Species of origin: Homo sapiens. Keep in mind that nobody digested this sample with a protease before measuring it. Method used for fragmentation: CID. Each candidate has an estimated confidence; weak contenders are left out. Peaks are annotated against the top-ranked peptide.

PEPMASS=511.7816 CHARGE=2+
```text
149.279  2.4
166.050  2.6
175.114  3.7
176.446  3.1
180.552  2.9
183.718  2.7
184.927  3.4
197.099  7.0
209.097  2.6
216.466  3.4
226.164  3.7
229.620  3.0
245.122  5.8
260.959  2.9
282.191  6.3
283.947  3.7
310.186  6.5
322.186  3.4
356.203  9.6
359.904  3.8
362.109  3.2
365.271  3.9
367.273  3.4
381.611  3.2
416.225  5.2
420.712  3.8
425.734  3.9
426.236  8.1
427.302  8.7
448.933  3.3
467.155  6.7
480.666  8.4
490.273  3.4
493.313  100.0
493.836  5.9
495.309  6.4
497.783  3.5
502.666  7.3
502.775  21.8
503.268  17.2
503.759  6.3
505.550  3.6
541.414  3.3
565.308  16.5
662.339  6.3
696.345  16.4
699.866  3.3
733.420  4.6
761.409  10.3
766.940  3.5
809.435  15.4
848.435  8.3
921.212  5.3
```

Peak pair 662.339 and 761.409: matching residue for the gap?
The residue mass of valine (V) is 99.068, which matches the gap of 99.070.

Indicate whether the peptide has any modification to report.
No.

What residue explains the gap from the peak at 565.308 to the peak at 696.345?
Measured gap 131.037 versus residue mass 131.040: a match to methionine (M).

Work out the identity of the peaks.
y5 565.308
y6 +M 696.345
y7 +I 809.435
b6 662.339
b7 +V 761.409
b8 +S 848.435
y2-NH3 245.122
y4-H2O 490.273
b2-NH3 197.099
b3-NH3 310.186
p-H2O(2+) 502.775
p-NH3(2+) 503.268

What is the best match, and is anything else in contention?
GRIMGFVSR, probability 0.99

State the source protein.
Signal transducer and activator of transcription 2 (STAT2, P52630), residues 575 to 583.